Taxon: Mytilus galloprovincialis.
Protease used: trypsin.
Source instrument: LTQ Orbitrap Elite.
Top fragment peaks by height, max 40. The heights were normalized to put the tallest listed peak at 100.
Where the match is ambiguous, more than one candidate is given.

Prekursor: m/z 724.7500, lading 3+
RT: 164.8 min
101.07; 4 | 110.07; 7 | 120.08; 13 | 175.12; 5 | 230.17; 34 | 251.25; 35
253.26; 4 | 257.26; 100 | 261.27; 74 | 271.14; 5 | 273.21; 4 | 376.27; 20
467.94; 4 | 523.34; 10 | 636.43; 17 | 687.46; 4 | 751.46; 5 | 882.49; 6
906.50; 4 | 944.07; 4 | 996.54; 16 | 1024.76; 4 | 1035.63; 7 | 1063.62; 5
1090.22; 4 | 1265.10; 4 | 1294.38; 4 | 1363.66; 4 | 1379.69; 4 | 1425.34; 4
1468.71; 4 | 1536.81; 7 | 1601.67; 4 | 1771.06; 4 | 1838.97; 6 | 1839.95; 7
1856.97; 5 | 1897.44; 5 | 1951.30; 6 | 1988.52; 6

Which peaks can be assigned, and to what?
y1 +K[+229.1629] 376.27; y2 +F 523.34; y3 +L 636.43; y4 +D 751.46; y5 +M 882.49; y6 +N 996.54; b5 1063.62; b9 1536.81; a1 273.21; a5 1035.63; F immonium 120.08; whole tag 230.17

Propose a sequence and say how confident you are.
[+229.1629]-AK[+229.1629]FEELNMDLFK[+229.1629]
Assignment confidence: confident
Other contenders: none

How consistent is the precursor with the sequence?
Error +0.6 ppm vs. calculated m/z 724.7496.